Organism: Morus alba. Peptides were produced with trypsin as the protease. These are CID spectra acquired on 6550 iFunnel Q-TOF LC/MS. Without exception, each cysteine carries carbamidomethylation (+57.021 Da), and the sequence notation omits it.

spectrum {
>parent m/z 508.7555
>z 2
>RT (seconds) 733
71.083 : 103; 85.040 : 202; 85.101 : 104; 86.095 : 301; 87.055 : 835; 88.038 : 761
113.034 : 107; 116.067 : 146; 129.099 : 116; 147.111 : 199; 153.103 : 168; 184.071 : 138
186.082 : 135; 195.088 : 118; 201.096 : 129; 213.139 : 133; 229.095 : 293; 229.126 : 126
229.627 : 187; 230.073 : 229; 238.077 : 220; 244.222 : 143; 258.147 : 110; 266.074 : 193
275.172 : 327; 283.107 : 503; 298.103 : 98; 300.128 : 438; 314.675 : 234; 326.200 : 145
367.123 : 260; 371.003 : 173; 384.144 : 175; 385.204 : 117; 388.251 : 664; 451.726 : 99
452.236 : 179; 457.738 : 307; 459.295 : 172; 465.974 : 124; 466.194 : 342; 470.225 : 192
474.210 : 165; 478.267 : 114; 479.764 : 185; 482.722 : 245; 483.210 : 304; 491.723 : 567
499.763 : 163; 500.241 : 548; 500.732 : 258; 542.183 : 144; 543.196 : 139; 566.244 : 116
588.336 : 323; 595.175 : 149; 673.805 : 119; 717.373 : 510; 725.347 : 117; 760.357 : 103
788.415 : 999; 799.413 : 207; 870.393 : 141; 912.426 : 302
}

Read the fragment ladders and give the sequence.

The neutral mass of the precursor (m/z 508.7555, 2+) is 1015.496 Da.

The y ions, taken from the C-terminus, build up from water plus a proton (19.018):
y1 147.111: +128.093 = K
y2 275.172: +128.061 = Q
y3 388.251: +113.079 = L/I
y4 459.295: +71.044 = A
y5 588.336: +129.041 = E
y6 717.373: +129.037 = E
y7 788.415: +71.042 = A
Whole peptide (MH+) minus the last y ion: 228.09 = possibly M + P, or N + N

Take a proton (1.007) as the start and read the b series from the N-terminus:
b2 229.095: +228.088 = possibly M + P, or N + N
b3 300.128: +71.033 = A
b 870.393: +570.265 = a stretch of undetermined residues
Delta (MH+ - H2O - last b): 128.10 = K

These steps get as far as {228.088}AEEALQK, leaving the gaps open. L stands for leucine or isoleucine, which have the same mass.

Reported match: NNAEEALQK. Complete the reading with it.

Gap 228.088 -> NN (228.086)
Its calculated mass is 1015.493 Da, and the precursor gives 1015.496.

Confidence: 0.99
Identified fragments:
y1 +K	147.11
y2 +Q	275.17
y3 +L	388.25
y4 +A	459.30
y5 +E	588.34
y6 +E	717.37
y7 +A	788.42
y8²⁺ +N	451.73
b2 +NN	229.10
b3 +A	300.13
b8	870.39
y2-NH3	258.15
b3-NH3	283.11
a1	87.06
a2	201.10
prec-NH3²⁺	500.24
imm. L/I	86.10